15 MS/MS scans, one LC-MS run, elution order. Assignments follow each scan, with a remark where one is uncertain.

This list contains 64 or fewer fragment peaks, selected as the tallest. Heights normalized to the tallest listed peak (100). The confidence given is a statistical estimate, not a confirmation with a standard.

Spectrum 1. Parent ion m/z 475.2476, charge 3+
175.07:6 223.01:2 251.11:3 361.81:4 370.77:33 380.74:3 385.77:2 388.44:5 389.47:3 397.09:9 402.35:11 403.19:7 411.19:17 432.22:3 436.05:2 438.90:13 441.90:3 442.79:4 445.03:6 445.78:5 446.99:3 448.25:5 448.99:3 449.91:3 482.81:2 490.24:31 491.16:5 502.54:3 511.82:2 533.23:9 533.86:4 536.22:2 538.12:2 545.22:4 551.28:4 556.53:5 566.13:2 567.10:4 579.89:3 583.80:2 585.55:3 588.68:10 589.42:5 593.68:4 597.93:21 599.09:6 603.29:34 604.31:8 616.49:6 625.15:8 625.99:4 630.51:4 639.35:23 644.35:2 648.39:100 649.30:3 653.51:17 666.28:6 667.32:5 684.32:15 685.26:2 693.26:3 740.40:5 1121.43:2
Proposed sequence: KTETSHHLSLDR
ID confidence: 0.99
Chemical formula: C59H98N20O21
Explained intensity: 65%
Observed mass: 1422.721 Da
Fragment annotation: y11^2 = 648.39, y5 = 603.29, y6^2 = 370.77, y4 = 490.24, y11-H2O^2 = 639.35, y10^2 = 597.93, b7^2 = 411.19, b6 = 684.32, b7-H2O^2 = 402.35, y10-H2O^2 = 588.68, y9^2 = 533.23, b11^2 = 625.15, y5 M+1 = 604.31, b6-H2O = 666.28, y1 = 175.07, y6 = 740.40, y4 M+1 = 491.16, y8^2 = 482.81, b6 M+1 = 685.26

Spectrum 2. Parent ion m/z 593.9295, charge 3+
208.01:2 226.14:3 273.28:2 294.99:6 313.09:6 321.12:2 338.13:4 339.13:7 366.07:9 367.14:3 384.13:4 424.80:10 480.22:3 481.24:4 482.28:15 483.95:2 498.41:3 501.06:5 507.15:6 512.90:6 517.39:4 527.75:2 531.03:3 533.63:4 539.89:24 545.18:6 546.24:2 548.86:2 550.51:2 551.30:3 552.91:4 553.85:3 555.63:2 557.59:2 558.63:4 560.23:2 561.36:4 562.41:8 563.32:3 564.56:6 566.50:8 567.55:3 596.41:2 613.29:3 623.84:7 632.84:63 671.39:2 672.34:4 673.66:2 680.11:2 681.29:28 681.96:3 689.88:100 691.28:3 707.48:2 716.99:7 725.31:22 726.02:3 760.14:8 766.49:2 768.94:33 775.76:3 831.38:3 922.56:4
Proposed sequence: ENSANDADDSTDTIRR
ID confidence: 0.99
Chemical formula: C67H110N24O33
Explained intensity: 59%
Observed mass: 1778.767 Da
Fragment annotation: y12^2 = 689.88, y11^2 = 632.84, y14^2 = 768.94, y12-NH3^2 or y12-H2O^2 = 681.29, y9^2 = 539.89, y13^2 or b14^2 = 725.31, y8^2 = 482.28, y7^2 = 424.80, y10-H2O^2 = 566.50

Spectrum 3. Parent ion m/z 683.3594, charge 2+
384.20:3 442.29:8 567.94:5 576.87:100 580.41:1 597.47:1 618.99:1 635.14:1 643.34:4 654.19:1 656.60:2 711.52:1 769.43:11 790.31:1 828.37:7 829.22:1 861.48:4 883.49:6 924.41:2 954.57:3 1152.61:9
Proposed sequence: NVPTANPTEPGIR
ID confidence: 0.90
Chemical formula: C58H96N18O20
Explained intensity: 85%
Observed mass: 1364.704 Da
Fragment annotation: y11^2 = 576.87, y7 = 769.43, y11 = 1152.61, y4 = 442.29, y8 = 883.49, y11-H2O^2 = 567.94, y9 = 954.57, a4 = 384.20, b9 = 924.41

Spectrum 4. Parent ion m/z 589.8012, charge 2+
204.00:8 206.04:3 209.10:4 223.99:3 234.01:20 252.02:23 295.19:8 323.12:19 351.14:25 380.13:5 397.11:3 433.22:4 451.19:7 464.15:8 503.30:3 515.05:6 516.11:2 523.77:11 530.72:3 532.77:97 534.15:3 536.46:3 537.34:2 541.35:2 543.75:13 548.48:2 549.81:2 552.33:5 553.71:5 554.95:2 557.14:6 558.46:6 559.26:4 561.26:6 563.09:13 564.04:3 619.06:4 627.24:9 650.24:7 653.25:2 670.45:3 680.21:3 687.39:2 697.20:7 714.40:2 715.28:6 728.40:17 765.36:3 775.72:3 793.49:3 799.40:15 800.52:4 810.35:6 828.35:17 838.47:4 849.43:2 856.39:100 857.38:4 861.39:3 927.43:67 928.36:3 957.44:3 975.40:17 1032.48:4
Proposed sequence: GGHAGATYIFGK
ID confidence: 0.99
Chemical formula: C54H79N15O15
Explained intensity: 80%
Observed mass: 1177.588 Da
Fragment annotation: y8 = 856.39, y10^2 = 532.77, y9 = 927.43, y3 = 351.14, b3 = 252.02, b3-H2O = 234.01, b4 = 323.12, b10 = 975.40, y6 = 728.40, b9 = 828.35, y7 = 799.40, y10-H2O^2 = 523.77, y5 = 627.24, y4 or y9^2 = 464.15, a4 = 295.19, y2 = 204.00, b8-H2O = 697.20, b6 = 451.19, b9-H2O = 810.35, b8 = 715.28, y11^2 = 561.26, b5 = 380.13, y8-H2O = 838.47, b6-H2O = 433.22, y8 M+1 = 857.38, b11 = 1032.48, y7 M+1 = 800.52, y9 M+1 = 928.36, b10-H2O = 957.44, b7-H2O = 534.15, a3 = 223.99

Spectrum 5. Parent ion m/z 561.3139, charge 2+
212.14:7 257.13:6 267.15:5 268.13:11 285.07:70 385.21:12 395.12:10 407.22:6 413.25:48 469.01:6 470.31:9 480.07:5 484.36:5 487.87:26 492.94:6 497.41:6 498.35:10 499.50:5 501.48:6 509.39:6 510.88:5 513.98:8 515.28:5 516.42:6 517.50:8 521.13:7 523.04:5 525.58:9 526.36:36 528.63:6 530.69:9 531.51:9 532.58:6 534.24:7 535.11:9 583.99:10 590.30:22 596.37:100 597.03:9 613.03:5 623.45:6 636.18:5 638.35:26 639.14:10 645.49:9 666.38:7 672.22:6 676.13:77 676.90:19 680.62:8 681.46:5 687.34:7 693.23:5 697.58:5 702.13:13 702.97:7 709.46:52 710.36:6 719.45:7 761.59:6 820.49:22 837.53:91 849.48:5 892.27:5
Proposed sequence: FHQIPNPLR
ID confidence: 0.99
Chemical formula: C52H80N16O12
Explained intensity: 53%
Observed mass: 1120.613 Da
Fragment annotation: y5 = 596.37, y7 = 837.53, b2 = 285.07, y6 = 709.46, b3 = 413.25, b4 = 526.36, y8^2 = 487.87, y7-NH3 = 820.49, a3 or y3 = 385.21, b2-NH3 = 268.13, b3-H2O = 395.12, b6-H2O = 719.45, y6 M+1 = 710.36, b5 = 623.45, a2 = 257.13, b2-H2O = 267.15

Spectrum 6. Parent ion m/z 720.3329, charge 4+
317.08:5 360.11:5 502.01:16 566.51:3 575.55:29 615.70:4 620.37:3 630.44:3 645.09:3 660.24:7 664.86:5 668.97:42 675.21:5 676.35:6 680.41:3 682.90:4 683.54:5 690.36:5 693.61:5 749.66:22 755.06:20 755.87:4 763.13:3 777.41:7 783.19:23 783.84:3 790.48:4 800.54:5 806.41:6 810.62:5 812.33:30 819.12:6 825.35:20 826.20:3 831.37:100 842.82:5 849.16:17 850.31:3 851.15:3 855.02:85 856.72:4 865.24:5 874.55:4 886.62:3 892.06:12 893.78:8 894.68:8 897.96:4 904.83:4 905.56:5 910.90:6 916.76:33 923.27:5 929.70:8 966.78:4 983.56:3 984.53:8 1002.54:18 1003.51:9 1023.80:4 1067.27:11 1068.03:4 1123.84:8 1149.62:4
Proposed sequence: MGQAGSTISNSHAQPFDFPDDSQNAKK
ID confidence: 0.99
Chemical formula: C121H184N36O44S
Explained intensity: 48%
Protein: Gap junction alpha-1 protein (Gja1, P23242)
Protein positions: 320-346
Observed mass: 2877.302 Da
Fragment annotation: y23^3 = 831.37, y26^3 = 916.76, y22^3 = 812.33, y10^2 = 575.55, y21^3 = 783.19, y20^3 = 749.66, y13^2 = 755.06, y9 = 1002.54, y9^2 = 502.01, y19^2 = 1067.27, y9 M+1 = 1003.51, y9-H2O = 984.53, y14^2 = 819.12, b3 = 317.08, y8 = 905.56, y10 = 1149.62, y7 = 790.48

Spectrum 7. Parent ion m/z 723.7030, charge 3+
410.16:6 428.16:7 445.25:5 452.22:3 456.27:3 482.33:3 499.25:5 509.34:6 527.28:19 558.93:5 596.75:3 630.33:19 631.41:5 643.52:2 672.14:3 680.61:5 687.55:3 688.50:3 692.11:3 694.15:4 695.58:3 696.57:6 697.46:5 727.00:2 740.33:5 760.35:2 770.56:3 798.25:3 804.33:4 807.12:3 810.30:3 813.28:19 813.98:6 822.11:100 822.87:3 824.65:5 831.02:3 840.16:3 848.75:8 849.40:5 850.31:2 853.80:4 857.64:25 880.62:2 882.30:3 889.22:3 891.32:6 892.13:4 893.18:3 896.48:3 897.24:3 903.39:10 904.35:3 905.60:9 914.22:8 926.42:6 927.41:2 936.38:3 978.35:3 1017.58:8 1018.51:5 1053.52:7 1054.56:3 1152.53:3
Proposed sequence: VDGALAPGEGSVVNWSGQGLQK
ID confidence: 0.90
Chemical formula: C94H149N27O32
Explained intensity: 61%
Observed mass: 2168.087 Da
Fragment annotation: y16^2 = 822.11, y17^2 = 857.64, b6 = 527.28, y6 = 630.33, y16-H2O^2 or y16-NH3^2 = 813.28, y8 = 903.39, y9 = 1017.58, y18^2 = 914.22, y17-H2O^2 or y17-NH3^2 = 848.75, b12 = 1053.52, y9 M+1 = 1018.51, b10-H2O = 849.40, y4 = 445.25, y6 M+1 = 631.41, b13 = 1152.53, b5 = 456.27, y8 M+1 = 904.35, b9 = 810.30, b12 M+1 = 1054.56, b10-H2O M+1 = 850.31

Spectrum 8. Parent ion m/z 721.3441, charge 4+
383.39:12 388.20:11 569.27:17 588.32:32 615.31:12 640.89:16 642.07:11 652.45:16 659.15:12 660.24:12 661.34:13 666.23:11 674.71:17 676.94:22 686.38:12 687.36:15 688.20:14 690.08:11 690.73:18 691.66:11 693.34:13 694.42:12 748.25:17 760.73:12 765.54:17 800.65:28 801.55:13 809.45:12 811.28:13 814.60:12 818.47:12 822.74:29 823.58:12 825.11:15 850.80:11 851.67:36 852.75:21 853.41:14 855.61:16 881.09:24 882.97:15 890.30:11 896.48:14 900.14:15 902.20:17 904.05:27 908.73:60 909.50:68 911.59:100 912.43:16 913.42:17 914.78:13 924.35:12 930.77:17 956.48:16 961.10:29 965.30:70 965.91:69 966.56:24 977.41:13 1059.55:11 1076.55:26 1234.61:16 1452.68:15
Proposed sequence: LLNQEEGEYYNVPVADADNC[Carbamidomethyl]SLLQK
ID confidence: 0.90
Chemical formula: C124H192N32O45S
Explained intensity: 24%
Protein: Protein kinase C gamma type (Prkcg, P63318)
Protein positions: 277-301
Observed mass: 2881.347 Da
Fragment annotation: b16-H2O^2 = 908.73, b15-H2O^2 = 851.67, y5 = 588.32, y15^2 = 822.74, y16^2 = 904.05, b9 = 1076.55, b8 = 913.42, y14^2 = 765.54, y11 = 1234.61, b12 = 1452.68, b14^2 = 825.11, y8 = 977.41, y3 = 388.20

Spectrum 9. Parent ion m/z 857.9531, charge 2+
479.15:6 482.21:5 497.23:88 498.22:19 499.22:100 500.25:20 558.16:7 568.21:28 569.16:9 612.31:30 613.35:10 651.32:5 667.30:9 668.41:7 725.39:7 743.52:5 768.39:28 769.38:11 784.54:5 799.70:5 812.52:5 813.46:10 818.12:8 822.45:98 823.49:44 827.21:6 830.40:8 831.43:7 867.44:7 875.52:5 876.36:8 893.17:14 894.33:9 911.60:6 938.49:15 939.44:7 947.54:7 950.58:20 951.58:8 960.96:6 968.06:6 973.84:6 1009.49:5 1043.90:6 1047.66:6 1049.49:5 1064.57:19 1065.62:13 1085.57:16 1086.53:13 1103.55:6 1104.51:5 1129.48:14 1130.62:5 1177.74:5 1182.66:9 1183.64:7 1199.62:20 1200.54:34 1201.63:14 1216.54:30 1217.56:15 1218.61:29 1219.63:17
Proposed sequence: FC[Carbamidomethyl]TELNQPILPNIR
ID confidence: 0.99
Chemical formula: C76H123N21O22S
Explained intensity: 47%
Observed mass: 1713.892 Da
Fragment annotation: y4 = 499.22, y7 = 822.45, y7 M+1 = 823.49, y5 = 612.31, b10 = 1216.54, y4 M+1 = 500.25, y8 = 950.58, y9 = 1064.57, b10 M+1 = 1217.56, b7 = 893.17, y9 M+1 = 1065.62, y5 M+1 = 613.35, b7 M+1 = 894.33, y8 M+1 = 951.58, b7-NH3 = 876.36, y6 = 725.39, b9 = 1103.55, y10 = 1177.74, b5 = 651.32, y13^2 = 784.54, y4-NH3 = 482.21

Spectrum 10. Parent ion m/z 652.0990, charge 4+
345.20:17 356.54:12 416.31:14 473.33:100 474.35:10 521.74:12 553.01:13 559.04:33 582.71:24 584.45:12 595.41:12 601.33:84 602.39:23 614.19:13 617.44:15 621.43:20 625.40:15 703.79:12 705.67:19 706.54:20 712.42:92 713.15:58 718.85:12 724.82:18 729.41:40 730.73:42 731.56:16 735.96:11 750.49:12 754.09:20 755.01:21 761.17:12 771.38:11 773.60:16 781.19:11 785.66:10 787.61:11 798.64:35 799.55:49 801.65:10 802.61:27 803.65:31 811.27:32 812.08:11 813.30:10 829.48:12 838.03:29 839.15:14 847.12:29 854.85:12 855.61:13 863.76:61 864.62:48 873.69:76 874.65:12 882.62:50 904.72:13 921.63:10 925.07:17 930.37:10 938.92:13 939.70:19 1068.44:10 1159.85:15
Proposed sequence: VTTLEEQLAGAHQQVSALQQGAGIR
ID confidence: 0.99
Chemical formula: C110H185N35O38
Explained intensity: 35%
Observed mass: 2604.367 Da
Fragment annotation: y5 = 473.33, y6 = 601.33, b17-H2O^2 = 873.69, b17^2 = 882.62, y7 = 729.41, y16^2 = 811.27, b15^2 = 803.65, b16^2 = 847.12, y6 M+1 = 602.39, b14^2 = 754.09, y3 = 345.20, b23^2 = 1159.85, y4 = 416.31, b18^2 = 938.92, y5 M+1 = 474.35

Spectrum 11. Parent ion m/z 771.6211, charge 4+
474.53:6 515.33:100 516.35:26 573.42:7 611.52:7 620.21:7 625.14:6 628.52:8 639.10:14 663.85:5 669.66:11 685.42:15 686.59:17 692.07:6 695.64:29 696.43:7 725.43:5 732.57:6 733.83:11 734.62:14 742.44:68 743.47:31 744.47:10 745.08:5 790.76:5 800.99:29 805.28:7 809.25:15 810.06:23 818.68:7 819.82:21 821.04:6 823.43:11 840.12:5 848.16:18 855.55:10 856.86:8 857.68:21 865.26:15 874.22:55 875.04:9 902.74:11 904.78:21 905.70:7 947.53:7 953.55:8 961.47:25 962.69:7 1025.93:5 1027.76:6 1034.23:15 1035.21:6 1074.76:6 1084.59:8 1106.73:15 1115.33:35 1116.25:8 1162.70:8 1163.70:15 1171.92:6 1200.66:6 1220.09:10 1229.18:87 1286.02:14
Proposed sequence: RTPFTASGESEILDLEGDM[Oxidation]YLGGLPENR
ID confidence: 0.99
Chemical formula: C132H207N35O48S
Explained intensity: 49%
Observed mass: 3082.455 Da
Fragment annotation: y4 = 515.33, y7 = 742.44, b16^2 = 874.22, b20^2 = 1115.33, y7 M+1 = 743.47, b13^2 = 695.64, y4 M+1 = 516.35, y17^2 = 961.47, y16^2 = 904.78, y15^2 = 848.16, b11 = 1163.70, y6 = 685.42, b12^2 = 639.10, b17^2 = 902.74, y13^2 = 733.83, y8 = 855.55, y5 = 628.52, b9 = 947.53, y7-NH3 = 725.43

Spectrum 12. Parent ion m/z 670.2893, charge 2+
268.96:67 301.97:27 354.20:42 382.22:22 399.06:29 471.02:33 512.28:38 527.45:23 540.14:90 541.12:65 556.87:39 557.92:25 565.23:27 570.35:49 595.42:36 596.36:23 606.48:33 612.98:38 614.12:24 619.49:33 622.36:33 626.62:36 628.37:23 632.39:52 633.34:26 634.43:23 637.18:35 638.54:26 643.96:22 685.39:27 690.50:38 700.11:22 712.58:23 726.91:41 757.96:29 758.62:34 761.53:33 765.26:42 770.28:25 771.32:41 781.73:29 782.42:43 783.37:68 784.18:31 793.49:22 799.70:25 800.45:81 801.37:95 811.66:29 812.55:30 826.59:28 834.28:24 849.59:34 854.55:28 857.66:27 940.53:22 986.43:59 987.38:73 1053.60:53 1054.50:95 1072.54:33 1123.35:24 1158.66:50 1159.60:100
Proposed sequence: [Gln->pyro-Glu]-QLEWDDSTLSY
ID confidence: 0.99
Chemical formula: C60H82N12O23
Explained intensity: 21%
Protein: Calsyntenin-1 (Clstn1, Q9EPL2)
Protein positions: 969-979
Observed mass: 1338.564 Da
Fragment annotation: b4 = 540.14, y7 = 800.45, y2 = 268.96, y8 = 986.43, b10 = 1158.66, y5 = 570.35, b3 = 354.20, y6 = 685.39, b6 = 770.28, y3 = 382.22, b8-H2O = 940.53

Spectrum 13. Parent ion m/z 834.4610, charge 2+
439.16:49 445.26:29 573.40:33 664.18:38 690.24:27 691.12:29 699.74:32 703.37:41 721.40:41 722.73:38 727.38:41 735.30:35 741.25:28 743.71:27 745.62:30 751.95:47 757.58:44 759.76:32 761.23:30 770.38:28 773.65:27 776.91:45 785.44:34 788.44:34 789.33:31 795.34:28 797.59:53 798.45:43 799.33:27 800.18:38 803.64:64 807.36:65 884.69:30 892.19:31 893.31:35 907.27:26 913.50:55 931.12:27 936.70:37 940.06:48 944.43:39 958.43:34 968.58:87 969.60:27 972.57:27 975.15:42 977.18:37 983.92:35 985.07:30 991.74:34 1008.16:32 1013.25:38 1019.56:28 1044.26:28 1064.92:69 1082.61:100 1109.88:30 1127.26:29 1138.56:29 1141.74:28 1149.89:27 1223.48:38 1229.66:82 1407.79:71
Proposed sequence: no confident match
Observed mass: 1666.907 Da

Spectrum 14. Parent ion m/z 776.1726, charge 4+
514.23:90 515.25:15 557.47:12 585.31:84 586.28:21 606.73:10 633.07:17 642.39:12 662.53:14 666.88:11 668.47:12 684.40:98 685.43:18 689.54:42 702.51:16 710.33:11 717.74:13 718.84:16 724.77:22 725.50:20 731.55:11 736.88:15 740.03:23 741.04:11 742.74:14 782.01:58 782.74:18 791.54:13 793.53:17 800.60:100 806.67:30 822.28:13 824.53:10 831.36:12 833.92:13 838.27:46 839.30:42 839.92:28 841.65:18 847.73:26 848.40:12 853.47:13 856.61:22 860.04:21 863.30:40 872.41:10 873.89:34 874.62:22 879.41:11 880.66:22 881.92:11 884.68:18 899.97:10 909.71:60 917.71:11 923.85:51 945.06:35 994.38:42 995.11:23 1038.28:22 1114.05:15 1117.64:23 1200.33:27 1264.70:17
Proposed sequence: not identified
Observed mass: 3100.661 Da

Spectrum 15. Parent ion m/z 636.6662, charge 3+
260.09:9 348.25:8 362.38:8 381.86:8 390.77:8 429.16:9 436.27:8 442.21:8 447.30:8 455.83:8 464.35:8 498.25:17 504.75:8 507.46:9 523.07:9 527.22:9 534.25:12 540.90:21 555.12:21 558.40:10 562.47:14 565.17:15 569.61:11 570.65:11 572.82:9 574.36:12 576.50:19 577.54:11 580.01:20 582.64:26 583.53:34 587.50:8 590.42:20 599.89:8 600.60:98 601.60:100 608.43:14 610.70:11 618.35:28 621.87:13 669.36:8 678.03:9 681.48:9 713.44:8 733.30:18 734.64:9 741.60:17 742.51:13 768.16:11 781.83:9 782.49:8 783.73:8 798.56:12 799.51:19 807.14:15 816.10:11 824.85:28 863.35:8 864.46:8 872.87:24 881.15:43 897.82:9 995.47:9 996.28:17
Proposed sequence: unidentified
Observed mass: 1906.977 Da

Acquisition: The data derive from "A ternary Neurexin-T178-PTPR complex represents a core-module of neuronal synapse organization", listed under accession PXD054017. Organisms in this study: Mus musculus and Rattus norvegicus. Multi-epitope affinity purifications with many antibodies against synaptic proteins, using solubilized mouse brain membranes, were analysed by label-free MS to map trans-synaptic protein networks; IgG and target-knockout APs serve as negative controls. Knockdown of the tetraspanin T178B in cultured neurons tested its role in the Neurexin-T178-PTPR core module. The sample: material: brain membrane fraction; treatment: affinity purification with anti-NRX3; method: Orbitrap Elite, CID top10. The protease used was trypsin. Fragment m/z values are accurate only to about 0.5.